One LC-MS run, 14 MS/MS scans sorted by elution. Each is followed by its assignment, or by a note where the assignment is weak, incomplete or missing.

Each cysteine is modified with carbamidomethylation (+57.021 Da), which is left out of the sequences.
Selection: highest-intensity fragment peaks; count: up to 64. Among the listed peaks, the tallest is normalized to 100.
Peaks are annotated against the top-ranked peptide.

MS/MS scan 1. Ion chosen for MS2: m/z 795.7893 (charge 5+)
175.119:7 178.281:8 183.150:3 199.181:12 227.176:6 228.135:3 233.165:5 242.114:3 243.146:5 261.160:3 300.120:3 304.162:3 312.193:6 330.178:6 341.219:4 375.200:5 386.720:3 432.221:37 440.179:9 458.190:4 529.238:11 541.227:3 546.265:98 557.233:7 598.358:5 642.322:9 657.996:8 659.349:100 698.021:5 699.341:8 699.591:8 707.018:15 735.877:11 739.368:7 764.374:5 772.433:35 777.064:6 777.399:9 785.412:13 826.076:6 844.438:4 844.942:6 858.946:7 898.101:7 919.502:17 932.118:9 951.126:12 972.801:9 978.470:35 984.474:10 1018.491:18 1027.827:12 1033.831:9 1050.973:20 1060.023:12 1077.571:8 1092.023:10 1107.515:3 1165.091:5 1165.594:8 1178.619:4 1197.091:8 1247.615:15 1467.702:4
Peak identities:
- 175.119: y1
- 304.162: y2
- 375.200: y3
- 432.221: y4
- 546.265: y5
- 659.349: y6
- 330.178: y6++
- 772.433: y7
- 386.720: y7++
- 919.502: y8
- 1077.571: y10
- 529.238: y5-NH3
- 642.322: y6-NH3
- 199.181: int. II-CO
- 227.176: int. II
- 228.135: int. IN
- 233.165: int. FI-CO
- 243.146: int. NK
- 261.160: int. FI
- 341.219: int. IIN
Best candidate: LQNKETGELKEQEVFMGDFPLM(+15.99)TESGTFIINGAER
Reliability: low, 50%
Runners-up: LQNKETGELKEQEVFM(+15.99)GDFPLMTESGTFIINGAER [low, 40%]

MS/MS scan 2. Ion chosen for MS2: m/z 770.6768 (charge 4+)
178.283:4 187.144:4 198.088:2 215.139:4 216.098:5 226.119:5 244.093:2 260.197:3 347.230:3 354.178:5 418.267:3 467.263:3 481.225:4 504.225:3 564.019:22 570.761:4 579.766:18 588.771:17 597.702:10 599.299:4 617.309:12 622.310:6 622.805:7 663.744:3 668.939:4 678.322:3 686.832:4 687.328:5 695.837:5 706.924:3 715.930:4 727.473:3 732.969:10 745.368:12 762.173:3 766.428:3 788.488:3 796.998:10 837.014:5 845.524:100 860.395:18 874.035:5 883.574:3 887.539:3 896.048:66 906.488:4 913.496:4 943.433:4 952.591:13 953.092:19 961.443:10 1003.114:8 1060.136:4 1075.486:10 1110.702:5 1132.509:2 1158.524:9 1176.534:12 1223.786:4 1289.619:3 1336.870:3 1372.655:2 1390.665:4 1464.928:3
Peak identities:
- 260.197: y2
- 347.230: y3
- 418.267: y4
- 727.473: y7
- 883.574: y8
- 1110.702: y10
- 1223.786: y11
- 1336.870: y12
- 668.939: y12++
- 1464.928: y13
- 732.969: y13++
- 796.998: y14++
- 845.524: y15++
- 564.019: y15+++
- 896.048: y16++
- 597.702: y16+++
- 952.591: y17++
- 1003.114: y18++
- 1060.136: y19++
- 504.225: b4
- 617.309: b5
- 745.368: b6
- 860.395: b7
- 961.443: b8
- 481.225: b8++
- 1075.486: b9
- 1176.534: b10
- 588.771: b10++
- 1289.619: b11
- 1390.665: b12
- 695.837: b12++
- 788.488: y14-NH3++
- 837.014: y15-NH3++
- 887.539: y16-NH3++
- 599.299: b5-H2O
- 943.433: b8-H2O
- 1158.524: b10-H2O
- 579.766: b10-H2O++
- 1372.655: b12-H2O
- 686.832: b12-H2O++
- 687.328: b12-NH3++
- 766.428: parent-NH3++++
- 187.144: int. TI-CO
- 198.088: int. TN-H2O
- 215.139: int. TI
- 216.098: int. TN
- 226.119: int. PQ
- 244.093: int. QD
- 354.178: int. PQQ
- 467.263: int. PQQL
- 953.092: y17++ isotope
Best candidate: ERMSIQDTNTITPQQLINIRPVIASIK
Reliability: very high, 99%
Formula: C133H231N39O42S | Monoisotopic mass: 3078.6860 Da | Share of listed intensity explained: 90%

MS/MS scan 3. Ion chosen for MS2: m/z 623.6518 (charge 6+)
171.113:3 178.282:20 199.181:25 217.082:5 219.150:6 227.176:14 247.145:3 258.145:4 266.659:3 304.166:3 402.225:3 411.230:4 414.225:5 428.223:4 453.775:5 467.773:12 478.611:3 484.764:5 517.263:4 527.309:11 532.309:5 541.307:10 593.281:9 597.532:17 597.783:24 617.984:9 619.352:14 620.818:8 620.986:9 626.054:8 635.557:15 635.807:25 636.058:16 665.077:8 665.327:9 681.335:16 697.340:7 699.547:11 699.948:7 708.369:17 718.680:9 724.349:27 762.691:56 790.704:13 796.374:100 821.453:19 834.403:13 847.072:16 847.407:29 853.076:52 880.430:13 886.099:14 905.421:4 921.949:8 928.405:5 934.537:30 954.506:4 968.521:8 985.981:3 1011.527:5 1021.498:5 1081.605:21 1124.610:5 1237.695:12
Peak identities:
- 532.309: y4
- 266.659: y4++
- 905.421: y7
- 517.263: y8++
- 921.949: y15++
- 985.981: y16++
- 1021.498: y17++
- 681.335: y17+++
- 724.349: y18+++
- 762.691: y19+++
- 796.374: y20+++
- 853.076: y22+++
- 886.099: y23+++
- 227.176: b2
- 821.453: b7
- 411.230: b7++
- 934.537: b8
- 467.773: b8++
- 1081.605: b9
- 541.307: b9++
- 1237.695: b11
- 619.352: b11++
- 258.145: y2-H2O
- 402.225: b7-H2O++
- 199.181: a2
- 620.818: parent-NH3^6
- 171.113: int. GL
- 217.082: int. TD
- 219.150: int. FV-CO
- 247.145: int. FV
- 304.166: int. FVG
- 620.986: parent-NH3^6 isotope
Best candidate: ILTEHLNIFVGLTDEAQHAEIMVEKEEDQKEK
Reliability: high, 90%
Formula: C163H262N42O56S | Monoisotopic mass: 3735.8666 Da | Share of listed intensity explained: 58%

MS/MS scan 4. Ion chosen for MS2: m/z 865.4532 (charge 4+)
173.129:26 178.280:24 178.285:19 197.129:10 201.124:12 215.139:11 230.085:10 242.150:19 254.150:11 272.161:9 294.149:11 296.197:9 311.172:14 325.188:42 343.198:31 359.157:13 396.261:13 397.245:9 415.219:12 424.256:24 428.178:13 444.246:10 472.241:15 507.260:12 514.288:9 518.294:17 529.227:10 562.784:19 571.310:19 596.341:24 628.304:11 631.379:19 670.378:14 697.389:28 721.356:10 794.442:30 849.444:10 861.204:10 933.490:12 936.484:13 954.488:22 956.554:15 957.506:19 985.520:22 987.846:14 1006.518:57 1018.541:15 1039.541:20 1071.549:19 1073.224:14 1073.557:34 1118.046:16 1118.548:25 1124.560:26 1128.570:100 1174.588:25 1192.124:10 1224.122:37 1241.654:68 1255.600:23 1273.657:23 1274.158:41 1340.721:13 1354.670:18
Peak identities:
- 294.149: y2
- 507.260: y4
- 721.356: y6
- 849.444: y7
- 936.484: y8
- 1118.046: y19++
- 1174.588: y20++
- 1224.122: y21++
- 1273.657: y22++
- 954.488: y25+++
- 1006.518: y27+++
- 1039.541: y28+++
- 1073.224: y29+++
- 242.150: b3
- 343.198: b4
- 1118.548: y10-NH3
- 1192.124: y21-CH4SO++
- 1241.654: y22-CH4SO++
- 325.188: b4-H2O
- 424.256: b5-H2O
- 861.204: parent-NH3++++
- 254.150: int. GIT-H2O
- 272.161: int. GIT
- 359.157: int. DDK
- 415.219: int. VSDI
- 472.241: int. LDDK
- 1073.557: y29+++ isotope
- 1274.158: y22++ isotope
Best candidate: AGITVGVSDIVVLDDKQEILEEAQSKVDNVM(+15.99)K
Reliability: high, 90%
Formula: C148H252N38O54S | Monoisotopic mass: 3457.7862 Da | Share of listed intensity explained: 48%

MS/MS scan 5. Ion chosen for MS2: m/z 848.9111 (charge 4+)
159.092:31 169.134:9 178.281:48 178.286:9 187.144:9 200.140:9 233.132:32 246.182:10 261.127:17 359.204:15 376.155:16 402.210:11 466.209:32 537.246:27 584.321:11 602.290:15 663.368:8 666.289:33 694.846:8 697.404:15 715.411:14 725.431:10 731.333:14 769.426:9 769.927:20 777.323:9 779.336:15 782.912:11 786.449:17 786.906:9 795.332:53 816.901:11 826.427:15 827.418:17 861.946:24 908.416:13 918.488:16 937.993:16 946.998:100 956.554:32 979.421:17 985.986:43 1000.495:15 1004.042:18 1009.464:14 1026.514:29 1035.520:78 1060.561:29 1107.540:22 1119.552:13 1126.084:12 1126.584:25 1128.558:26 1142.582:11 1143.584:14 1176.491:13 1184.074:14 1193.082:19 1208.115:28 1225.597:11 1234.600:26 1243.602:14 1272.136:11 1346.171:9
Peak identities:
- 246.182: y2
- 782.912: y13++
- 826.427: y14++
- 861.946: y15++
- 918.488: y16++
- 946.998: y17++
- 1060.561: y19++
- 1126.084: y20++
- 1272.136: y22++
- 261.127: b2
- 376.155: b3
- 979.421: b8
- 937.993: y17-H2O++
- 233.132: a2
- 697.404: int. PDKIRS
- 159.092: imm. W
- 1126.584: y20++ isotope
Best candidate: M(+15.99)LDVNNFEYMNIGLASPDKIRSWSYGEVK
Reliability: high, 90%
Formula: C151H230N38O47S2 | Monoisotopic mass: 3391.6217 Da | Share of listed intensity explained: 31%

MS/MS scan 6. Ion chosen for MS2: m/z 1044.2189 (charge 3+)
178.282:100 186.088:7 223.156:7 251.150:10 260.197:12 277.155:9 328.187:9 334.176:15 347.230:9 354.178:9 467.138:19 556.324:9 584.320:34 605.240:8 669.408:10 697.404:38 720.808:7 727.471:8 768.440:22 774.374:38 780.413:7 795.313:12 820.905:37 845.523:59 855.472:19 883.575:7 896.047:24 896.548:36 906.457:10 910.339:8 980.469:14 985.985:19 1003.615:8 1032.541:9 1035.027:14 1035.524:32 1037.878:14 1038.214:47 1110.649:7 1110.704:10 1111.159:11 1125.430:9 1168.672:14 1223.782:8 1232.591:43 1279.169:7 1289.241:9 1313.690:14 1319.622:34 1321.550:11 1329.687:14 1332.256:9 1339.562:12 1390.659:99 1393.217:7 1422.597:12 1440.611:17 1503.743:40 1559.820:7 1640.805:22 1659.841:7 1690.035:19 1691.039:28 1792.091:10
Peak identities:
- 260.197: y2
- 347.230: y3
- 727.471: y7
- 883.575: y8
- 1110.704: y10
- 1223.782: y11
- 1690.035: y15
- 845.523: y15++
- 896.047: y16++
- 1111.159: y20++
- 1168.672: y21++
- 605.240: b10-H2O++
- 1038.214: parent-H2O+++
- 896.548: y16++ isotope
- 1691.039: y15 isotope
Best candidate: ERM(+15.99)SFQDTESITPQQLINIRPVIASIK
Reliability: high, 90%
Formula: C136H228N38O44S | Monoisotopic mass: 3129.6492 Da | Share of listed intensity explained: 24%

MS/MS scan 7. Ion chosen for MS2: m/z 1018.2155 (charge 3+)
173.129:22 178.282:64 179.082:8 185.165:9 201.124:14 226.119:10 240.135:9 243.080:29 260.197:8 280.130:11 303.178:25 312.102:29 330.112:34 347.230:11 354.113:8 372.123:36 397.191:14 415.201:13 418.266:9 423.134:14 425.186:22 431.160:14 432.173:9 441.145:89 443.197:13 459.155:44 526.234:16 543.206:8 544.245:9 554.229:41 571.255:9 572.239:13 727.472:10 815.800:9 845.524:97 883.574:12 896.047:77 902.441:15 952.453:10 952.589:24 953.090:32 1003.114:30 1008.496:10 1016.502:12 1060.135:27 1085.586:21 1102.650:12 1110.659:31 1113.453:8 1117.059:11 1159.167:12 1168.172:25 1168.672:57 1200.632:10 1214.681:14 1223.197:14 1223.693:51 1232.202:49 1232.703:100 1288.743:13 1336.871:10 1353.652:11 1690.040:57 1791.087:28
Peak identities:
- 260.197: y2
- 347.230: y3
- 418.266: y4
- 727.472: y7
- 883.574: y8
- 1336.871: y12
- 1690.040: y15
- 845.524: y15++
- 1791.087: y16
- 896.047: y16++
- 201.124: y4-NH3++
Best candidate: ERMSIQDTDSVTPQQLINIRPVIASIK
Reliability: high, 90%
Formula: C131H226N38O43S | Monoisotopic mass: 3051.6387 Da | Share of listed intensity explained: 21%

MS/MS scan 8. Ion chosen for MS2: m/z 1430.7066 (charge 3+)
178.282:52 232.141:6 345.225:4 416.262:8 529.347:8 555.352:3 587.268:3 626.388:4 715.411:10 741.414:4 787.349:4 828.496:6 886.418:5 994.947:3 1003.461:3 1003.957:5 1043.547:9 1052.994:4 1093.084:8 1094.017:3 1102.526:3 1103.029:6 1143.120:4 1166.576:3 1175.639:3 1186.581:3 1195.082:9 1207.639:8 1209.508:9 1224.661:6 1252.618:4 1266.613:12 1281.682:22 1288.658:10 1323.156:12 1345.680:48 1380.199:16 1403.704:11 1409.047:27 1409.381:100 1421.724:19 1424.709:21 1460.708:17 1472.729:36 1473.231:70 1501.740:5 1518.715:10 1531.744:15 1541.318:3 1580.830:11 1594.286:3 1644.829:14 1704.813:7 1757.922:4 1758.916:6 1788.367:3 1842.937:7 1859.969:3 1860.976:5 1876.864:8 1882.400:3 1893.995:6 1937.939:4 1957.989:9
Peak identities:
- 232.141: y2
- 345.225: y3
- 416.262: y4
- 529.347: y5
- 715.411: y7
- 1143.120: y22++
- 1207.639: y23++
- 1541.318: y30++
- 1209.508: b10
- 1518.715: b13
- 1704.813: b15
- 1876.864: b17
- 1003.461: b18++
- 1052.994: b19++
- 1102.526: b20++
- 1166.576: b21++
- 1195.082: b22++
- 1788.367: b33++
- 1937.939: b36++
- 1175.639: y23-CH4SO++
- 994.947: b18-NH3++
- 1094.017: b20-NH3++
- 1186.581: b22-NH3++
- 1409.381: parent-CH4SO+++
- 1424.709: parent-H2O+++
- 1003.957: b18++ isotope
- 1103.029: b20++ isotope
Best candidate: SNQGTCYNQRPIVSVGDEVVKGEILADGPSM(+15.99)EKGELALGR
Reliability: high, 90%
Formula: C180H297N53O64S2 | Monoisotopic mass: 4289.1056 Da | Share of listed intensity explained: 34%

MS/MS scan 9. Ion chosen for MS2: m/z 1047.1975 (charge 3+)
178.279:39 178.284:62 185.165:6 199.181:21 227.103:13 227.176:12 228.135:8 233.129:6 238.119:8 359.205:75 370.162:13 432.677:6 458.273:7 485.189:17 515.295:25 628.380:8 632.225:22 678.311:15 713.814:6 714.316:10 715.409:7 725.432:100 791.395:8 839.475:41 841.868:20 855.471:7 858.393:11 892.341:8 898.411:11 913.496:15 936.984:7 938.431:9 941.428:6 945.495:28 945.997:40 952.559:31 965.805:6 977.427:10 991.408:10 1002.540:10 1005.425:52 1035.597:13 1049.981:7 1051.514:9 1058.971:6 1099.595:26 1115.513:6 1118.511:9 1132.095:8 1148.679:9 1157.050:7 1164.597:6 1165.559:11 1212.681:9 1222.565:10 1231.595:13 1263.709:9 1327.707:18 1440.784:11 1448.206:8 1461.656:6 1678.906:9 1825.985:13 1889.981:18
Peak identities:
- 359.205: y3
- 458.273: y4
- 515.295: y5
- 628.380: y6
- 725.432: y7
- 839.475: y8
- 952.559: y9
- 1099.595: y10
- 1212.681: y11
- 1327.707: y12
- 1440.784: y13
- 1035.597: y10-CH4SO
- 1148.679: y11-CH4SO
- 1263.709: y12-CH4SO
- 185.165: a2
Best candidate: IVPEEDMSYLPDGRPIDIM(+15.99)LNPLGVPSR
Reliability: high, 90%
Formula: C138H223N35O44S2 | Monoisotopic mass: 3138.5730 Da | Share of listed intensity explained: 37%

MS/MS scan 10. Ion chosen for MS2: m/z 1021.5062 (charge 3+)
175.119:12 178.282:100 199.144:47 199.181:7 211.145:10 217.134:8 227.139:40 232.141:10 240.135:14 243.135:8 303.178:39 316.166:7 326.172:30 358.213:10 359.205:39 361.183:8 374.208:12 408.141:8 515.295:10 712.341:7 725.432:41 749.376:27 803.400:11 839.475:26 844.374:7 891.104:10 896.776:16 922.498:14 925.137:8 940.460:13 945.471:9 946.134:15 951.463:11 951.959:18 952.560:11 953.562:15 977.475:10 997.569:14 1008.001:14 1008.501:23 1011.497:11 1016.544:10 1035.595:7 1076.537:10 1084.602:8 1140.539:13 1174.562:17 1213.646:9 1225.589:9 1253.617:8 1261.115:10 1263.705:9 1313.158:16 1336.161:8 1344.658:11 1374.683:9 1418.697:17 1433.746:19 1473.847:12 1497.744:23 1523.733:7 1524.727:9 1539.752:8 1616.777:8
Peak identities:
- 175.119: y1
- 232.141: y2
- 361.183: y3
- 977.475: y8
- 1140.539: y9
- 1253.617: y10
- 1497.744: y12
- 749.376: y12++
- 1076.537: y9-CH4SO
- 1433.746: y12-CH4SO
Best candidate: LAFTDNKLLYEDAAPFLYM(+15.99)QDLIEGR
Reliability: high, 90%
Formula: C140H212N32O43S | Monoisotopic mass: 3061.5107 Da | Share of listed intensity explained: 14%

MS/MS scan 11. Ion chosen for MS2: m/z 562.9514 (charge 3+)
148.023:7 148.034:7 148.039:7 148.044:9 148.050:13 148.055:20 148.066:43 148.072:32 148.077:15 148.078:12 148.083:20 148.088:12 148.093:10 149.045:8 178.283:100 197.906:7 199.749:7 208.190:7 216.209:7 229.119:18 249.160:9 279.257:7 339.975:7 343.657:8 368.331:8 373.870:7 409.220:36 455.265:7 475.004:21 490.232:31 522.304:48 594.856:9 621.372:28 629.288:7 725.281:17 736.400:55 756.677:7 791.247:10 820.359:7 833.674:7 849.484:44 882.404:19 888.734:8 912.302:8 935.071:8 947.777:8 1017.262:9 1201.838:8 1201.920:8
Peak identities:
- 409.220: y3
- 522.304: y4
- 621.372: y5
- 736.400: y6
- 849.484: y7
- 229.119: b2
- 725.281: b6
- 820.359: b7-H2O
Best candidate: LDSMDYIIDVLYAR
Reliability: very high, 99%
Formula: C76H119N17O24S | Monoisotopic mass: 1685.8335 Da | Share of listed intensity explained: 31%

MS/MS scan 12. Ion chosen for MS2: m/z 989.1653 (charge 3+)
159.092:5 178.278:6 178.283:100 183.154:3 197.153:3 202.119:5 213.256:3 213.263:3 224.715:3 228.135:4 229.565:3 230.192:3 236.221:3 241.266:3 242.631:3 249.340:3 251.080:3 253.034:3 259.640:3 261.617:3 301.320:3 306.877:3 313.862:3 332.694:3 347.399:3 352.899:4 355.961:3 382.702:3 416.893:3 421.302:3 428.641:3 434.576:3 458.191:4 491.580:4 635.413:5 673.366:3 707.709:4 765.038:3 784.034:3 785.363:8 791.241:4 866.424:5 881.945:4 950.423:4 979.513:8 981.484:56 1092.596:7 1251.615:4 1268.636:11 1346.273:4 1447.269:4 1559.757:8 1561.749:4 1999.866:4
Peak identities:
- 785.363: y7
- 981.484: y9
- 1268.636: y12
- 1559.757: y15
- 228.135: b2
- 458.191: b4
- 866.424: b8
- 979.513: b9
- 1092.596: b10
- 1251.615: y12-NH3
- 635.413: int. PPTLLI
- 159.092: imm. W
Best candidate: LNDDPPTLLIWQGSFTSVPVFASMSSR
Reliability: high, 90%
Formula: C134H205N33O41S | Monoisotopic mass: 2964.4691 Da | Share of listed intensity explained: 34%

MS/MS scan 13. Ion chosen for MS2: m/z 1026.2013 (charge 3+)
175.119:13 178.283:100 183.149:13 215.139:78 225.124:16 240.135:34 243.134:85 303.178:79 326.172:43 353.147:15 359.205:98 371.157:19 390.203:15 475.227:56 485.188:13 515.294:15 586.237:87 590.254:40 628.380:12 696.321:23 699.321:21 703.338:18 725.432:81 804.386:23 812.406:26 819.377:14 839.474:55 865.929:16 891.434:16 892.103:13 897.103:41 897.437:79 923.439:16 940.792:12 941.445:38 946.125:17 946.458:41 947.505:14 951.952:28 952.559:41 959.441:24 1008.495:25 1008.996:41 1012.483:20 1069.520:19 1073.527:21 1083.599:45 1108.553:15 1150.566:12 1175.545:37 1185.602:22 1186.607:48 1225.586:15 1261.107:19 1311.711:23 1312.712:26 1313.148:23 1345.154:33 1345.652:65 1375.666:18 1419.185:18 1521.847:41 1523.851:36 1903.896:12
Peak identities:
- 175.119: y1
- 359.205: y3
- 515.294: y5
- 628.380: y6
- 725.432: y7
- 839.474: y8
- 952.559: y9
- 1083.599: y10
- 1311.711: y12
- 1521.847: y14
- 326.172: int. LPD
- 371.157: int. PDGT
- 1312.712: y12 isotope
Best candidate: ILPEEDMPFLPDGTPIDIMLNPLGVPSR
Reliability: high, 90%
Formula: C139H222N32O42S2 | Monoisotopic mass: 3075.5661 Da | Share of listed intensity explained: 24%

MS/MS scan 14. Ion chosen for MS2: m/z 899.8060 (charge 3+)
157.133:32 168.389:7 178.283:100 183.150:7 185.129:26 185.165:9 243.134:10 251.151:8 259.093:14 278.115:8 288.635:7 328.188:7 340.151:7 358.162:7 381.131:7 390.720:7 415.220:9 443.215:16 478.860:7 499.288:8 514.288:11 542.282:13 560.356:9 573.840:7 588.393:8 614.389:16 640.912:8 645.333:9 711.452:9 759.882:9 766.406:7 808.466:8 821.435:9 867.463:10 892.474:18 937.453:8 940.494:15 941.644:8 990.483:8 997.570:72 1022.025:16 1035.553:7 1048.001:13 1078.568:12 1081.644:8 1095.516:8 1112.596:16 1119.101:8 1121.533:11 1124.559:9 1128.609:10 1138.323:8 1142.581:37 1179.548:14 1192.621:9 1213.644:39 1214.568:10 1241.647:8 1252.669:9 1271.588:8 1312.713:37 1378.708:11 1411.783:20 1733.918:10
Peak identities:
- 614.389: y5
- 997.570: y9
- 499.288: y9++
- 1112.596: y10
- 1213.644: y11
- 1312.713: y12
- 1411.783: y13
- 940.494: y17++
- 1022.025: y18++
- 1078.568: y19++
- 1192.621: y21++
- 185.129: b2
- 443.215: b4
- 542.282: b5
- 1119.101: y20-H2O++
- 157.133: a2
- 415.220: a4
- 514.288: a5
- 340.151: int. EEV-H2O
- 358.162: int. EEV
Best candidate: ALEEVIYFASYVVTDPANTPLEKK
Reliability: very high, 99%
Formula: C125H193N27O39 | Monoisotopic mass: 2696.3949 Da | Share of listed intensity explained: 43%

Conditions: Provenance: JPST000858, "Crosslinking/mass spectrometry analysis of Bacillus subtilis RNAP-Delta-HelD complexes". Crosslinking mass spectrometry was used to probe how binding of the delta subunit and HelD reshapes Bacillus subtilis RNA polymerase. RNAP purified from a helD/rpoE deletion strain was assembled alone, with delta, with HelD, or with both. Each complex was crosslinked with sulfo-SDA and analysed unfractionated and as size-exclusion fractions enriched for crosslinked peptides. Sulfo-SDA photo-crosslinking, SDS-PAGE band excision, in-gel digestion, StageTip desalting; 10% injected directly, 90% SEC-fractionated (Superdex Peptide); C18 nanoLC, Orbitrap Fusion Lumos DDA, HCD, charge 3-7+. Sample details: organism: Bacillus subtilis; material: purified RNA polymerase complex; genotype: RNAP from helD and rpoE (delta) deletion strain; treatment: HelD added; extract: SEC-enriched crosslinked peptides; fraction: SEC fraction 5. Proteolysis: trypsin. Acquired on Orbitrap Fusion Lumos.